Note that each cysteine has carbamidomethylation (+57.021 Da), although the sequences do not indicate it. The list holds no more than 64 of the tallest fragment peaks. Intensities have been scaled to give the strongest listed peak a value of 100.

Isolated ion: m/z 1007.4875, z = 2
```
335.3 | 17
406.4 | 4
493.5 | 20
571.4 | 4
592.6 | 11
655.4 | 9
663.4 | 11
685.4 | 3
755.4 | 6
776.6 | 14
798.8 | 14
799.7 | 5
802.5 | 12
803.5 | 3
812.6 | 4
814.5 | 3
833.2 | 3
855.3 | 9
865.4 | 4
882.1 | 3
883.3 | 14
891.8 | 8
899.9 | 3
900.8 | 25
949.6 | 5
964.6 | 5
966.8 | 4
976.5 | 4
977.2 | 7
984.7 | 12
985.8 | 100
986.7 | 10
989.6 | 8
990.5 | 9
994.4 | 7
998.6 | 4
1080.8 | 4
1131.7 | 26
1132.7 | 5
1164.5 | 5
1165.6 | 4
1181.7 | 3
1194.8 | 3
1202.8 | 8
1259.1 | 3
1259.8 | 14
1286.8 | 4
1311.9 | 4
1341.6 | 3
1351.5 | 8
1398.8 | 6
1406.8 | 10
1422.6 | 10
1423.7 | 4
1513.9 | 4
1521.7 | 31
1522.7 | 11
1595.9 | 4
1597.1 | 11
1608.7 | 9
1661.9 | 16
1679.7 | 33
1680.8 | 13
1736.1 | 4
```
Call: AFMEEFGAEPELAVSAPGR(+6)
How sure: very high, 99%
Calculated mass: 2012.9609 Da | Precursor error: -0.2 ppm | Bonds covered: 11 of 18 | Protein's organism: Mus musculus
Fragment matches: [(335.3, "y3"), (406.4, "y4"), (493.5, "y5"), (592.6, "y6"), (663.4, "y7"), (755.4, "b6"), (776.6, "y8"), (812.6, "b7"), (833.2, "y16^2+"), (855.3, "a8"), (865.4, "b8-18"), (883.3, "b8"), (984.7, "y10-18"), (994.4, "b9-18"), (998.6, "precursor-18^2+"), (1131.7, "y11"), (1132.7, "y11 isotope"), (1202.8, "y12"), (1259.8, "y13"), (1351.5, "b12"), (1406.8, "y14"), (1422.6, "b13"), (1423.7, "b13 isotope"), (1521.7, "b14"), (1522.7, "b14 isotope"), (1608.7, "b15"), (1661.9, "b16-18"), (1679.7, "b16"), (1680.8, "b16 isotope")]

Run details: Sample from Mus musculus. The sample: strain: TtT/GF; material: cultured cells; silac mix: vehicle (light) and SB431542 TGFβ receptor I inhibitor (heavy); fraction: fraction 3. Enzymatic digestion was performed using trypsin. Spectrometer: LTQ Orbitrap. Fragment m/z values are accurate only to about 0.5.